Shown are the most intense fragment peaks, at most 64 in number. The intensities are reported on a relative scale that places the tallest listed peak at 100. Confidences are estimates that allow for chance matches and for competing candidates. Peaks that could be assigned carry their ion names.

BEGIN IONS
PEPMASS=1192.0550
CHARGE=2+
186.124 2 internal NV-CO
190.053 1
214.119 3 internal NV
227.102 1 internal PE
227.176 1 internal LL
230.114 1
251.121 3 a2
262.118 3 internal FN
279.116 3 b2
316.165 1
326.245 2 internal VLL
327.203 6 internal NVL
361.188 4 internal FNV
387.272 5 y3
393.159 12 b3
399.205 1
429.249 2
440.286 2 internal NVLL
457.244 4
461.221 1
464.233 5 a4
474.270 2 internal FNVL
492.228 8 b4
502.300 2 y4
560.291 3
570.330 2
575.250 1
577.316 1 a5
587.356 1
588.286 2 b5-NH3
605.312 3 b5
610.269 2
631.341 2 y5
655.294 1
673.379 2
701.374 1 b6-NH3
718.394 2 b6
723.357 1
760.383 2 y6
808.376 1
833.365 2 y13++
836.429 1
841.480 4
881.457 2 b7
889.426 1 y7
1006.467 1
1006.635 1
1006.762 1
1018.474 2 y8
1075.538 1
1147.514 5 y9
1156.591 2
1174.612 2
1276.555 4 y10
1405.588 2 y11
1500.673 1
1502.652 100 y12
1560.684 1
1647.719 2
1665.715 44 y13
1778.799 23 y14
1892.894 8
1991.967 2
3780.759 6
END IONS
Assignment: MFNVLLYPEEEEEEEDVIR, confident
Mods: none
Theoretical neutral mass: 2382.0937 Da
Share of listed intensity explained: 81%
Bonds covered: 15 of 18
Source protein: UBA domain-containing protein RUP1 (RUP1, Q12242)
Measured neutral mass: 2382.095 Da
Order not shown by the fragments: M1-F2, V17-R19

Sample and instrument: The sample derives from Saccharomyces cerevisiae. Digested with trypsin. The measurements were made on Orbitrap Fusion Lumos. These are deconvoluted peaks, so an ion of higher charge, the precursor included, can appear at its 1+ m/z.